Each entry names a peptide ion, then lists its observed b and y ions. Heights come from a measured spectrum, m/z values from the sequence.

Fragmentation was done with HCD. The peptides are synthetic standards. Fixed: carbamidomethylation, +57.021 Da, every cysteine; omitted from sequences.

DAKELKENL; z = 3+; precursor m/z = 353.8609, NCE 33
1. 132.102=100 y1
2. 187.071=23 b2
3. 315.166=18 b3
4. 407.719=25 b7^2
5. 444.209=62 b4
6. 557.293=51 b5
7. 685.388=5 b6
8. 814.430=7 b7

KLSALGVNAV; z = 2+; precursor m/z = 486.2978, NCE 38
1. 118.086=73 y1
2. 189.123=46 y2
3. 242.186=14 b2
4. 303.166=4 y3
5. 329.218=10 b3
6. 400.255=23 b4
7. 513.340=26 b5
8. 570.361=100 b6
9. 669.429=62 b7
10. 783.472=47 b8
11. 854.509=9 b9

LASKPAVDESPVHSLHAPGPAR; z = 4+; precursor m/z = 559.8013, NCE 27
1. 175.119=3 y1
2. 185.128=28 b2
3. 249.145=65 y5^2
4. 272.160=3 b3
5. 284.664=11 y6^2
6. 334.211=1 b7^2
7. 343.209=3 y3
8. 348.190=2 y10^3
9. 353.193=4 y7^2
10. 391.724=4 b8^2
11. 400.230=8 y4
12. 409.735=2 y8^2
13. 413.563=32 y12^3
14. 442.574=32 y13^3
15. 453.251=3 y9^2
16. 456.245=11 b9^2
17. 473.581=2 b14^3
18. 485.588=9 y14^3
19. 497.283=100 y5
20. 499.761=6 b10^2
21. 521.781=22 y10^2
22. 523.930=11 y15^3
23. 556.953=60 y16^3
24. 556.962=60 b16^3
25. 568.320=19 y6
26. 571.315=13 y11^2
27. 580.632=41 y17^3
28. 580.641=41 b17^3
29. 612.983=62 y18^3
30. 612.992=62 b18^3
31. 619.841=79 y12^2
32. 655.682=6 y19^3
33. 663.357=25 y13^2
34. 666.351=2 b13^2
35. 667.414=7 b7
36. 684.692=45 y20^3
37. 705.379=8 y7
38. 708.371=45 y21^3
39. 709.867=3 b14^2
40. 727.879=12 y14^2
41. 766.409=11 b15^2
42. 782.441=10 b8
43. 785.392=18 y15^2
44. 818.463=2 y8
45. 834.926=16 y16^2
46. 834.939=16 b16^2
47. 870.445=18 y17^2
48. 870.457=18 b17^2
49. 905.495=4 y9
50. 911.483=12 b9
51. 918.971=25 y18^2
52. 918.984=25 b18^2
53. 998.515=6 b10

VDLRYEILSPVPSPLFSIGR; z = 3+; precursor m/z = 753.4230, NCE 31
1. 175.119=2 y1
2. 215.103=1 b2
3. 232.140=2 y2
4. 345.224=1 y3
5. 388.701=1 b6^2
6. 395.235=34 y7^2
7. 432.257=6 y4
8. 438.751=4 y8^2
9. 445.243=3 b7^2
10. 484.288=1 b4
11. 487.277=34 y9^2
12. 501.785=2 b8^2
13. 536.811=6 y10^2
14. 545.301=5 b9^2
15. 579.325=13 y5
16. 593.827=12 b10^2
17. 628.854=2 y12^2
18. 643.361=2 b11^2
19. 647.351=1 b5
20. 692.409=5 y6
21. 776.394=8 b6
22. 789.462=29 y7
23. 876.494=12 y8
24. 889.478=14 b7
25. 957.522=1 b17^2
26. 973.547=100 y9
27. 1002.562=12 b8
28. 1072.615=15 y10
29. 1089.594=24 b9
30. 1169.668=10 y11
31. 1256.700=2 y12
32. 1285.715=19 b11

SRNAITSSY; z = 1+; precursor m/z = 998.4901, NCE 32
1. 244.140=88 b2
2. 269.113=46 y2
3. 358.183=81 b3
4. 429.220=62 b4
5. 457.193=33 y4
6. 542.305=57 b5
7. 643.352=32 b6
8. 730.384=32 b7
9. 817.416=100 b8
10. 911.458=30 y8

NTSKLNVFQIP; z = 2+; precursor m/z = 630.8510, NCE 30
1. 116.071=100 y1
2. 216.098=32 b2
3. 229.155=49 y2
4. 357.213=10 y3
5. 379.214=22 b7^2
6. 452.748=17 b8^2
7. 516.777=13 b9^2
8. 658.352=32 b6
9. 757.420=70 b7
10. 904.489=39 b8
11. 1032.547=75 b9
12. 1145.631=12 b10
13. 1146.652=14 y10

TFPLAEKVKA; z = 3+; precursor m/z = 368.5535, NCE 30
1. 218.150=25 y2
2. 249.123=18 b2
3. 317.218=9 y3
4. 323.200=4 y6^2
5. 379.742=8 y7^2
6. 428.269=100 y8^2
7. 445.313=12 y4
8. 501.803=4 y9^2
9. 574.356=13 y5
10. 645.393=70 y6
11. 758.477=39 y7
12. 855.530=2 y8

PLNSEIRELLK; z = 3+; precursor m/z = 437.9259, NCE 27
1. 147.113=23 y1
2. 211.144=16 b2
3. 260.197=6 y2
4. 325.187=6 b3
5. 329.716=1 y5^2
6. 373.281=2 y3
7. 386.258=28 y6^2
8. 405.727=1 b7^2
9. 412.219=2 b4
10. 450.779=2 y7^2
11. 470.248=18 b8^2
12. 494.295=12 y8^2
13. 502.324=1 y4
14. 526.790=18 b9^2
15. 541.262=4 b5
16. 551.317=100 y9^2
17. 583.332=4 b10^2
18. 607.859=88 y10^2
19. 658.425=2 y5
20. 771.509=3 y6
21. 810.447=1 b7
22. 900.551=2 y7
23. 939.489=3 b8
24. 987.583=4 y8
25. 1052.573=5 b9
26. 1101.626=1 y9

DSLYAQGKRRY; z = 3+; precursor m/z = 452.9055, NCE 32
1. 182.081=3 y1
2. 203.066=8 b2
3. 311.693=1 y4^2
4. 316.150=1 b3
5. 338.182=1 y2
6. 340.204=1 y5^2
7. 404.233=4 y6^2
8. 439.751=52 y7^2
9. 521.283=100 y8^2
10. 577.825=45 y9^2
11. 621.341=5 y10^2

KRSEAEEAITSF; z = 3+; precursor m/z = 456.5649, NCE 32
1. 166.086=100 y1
2. 253.118=32 y2
3. 351.182=6 b6^2
4. 415.704=15 b7^2
5. 451.222=47 b8^2
6. 501.278=6 b4
7. 507.764=5 b9^2
8. 538.287=4 y5
9. 572.315=7 b5
10. 701.358=8 b6
11. 830.400=19 b7
12. 901.437=45 b8
13. 1014.521=6 b9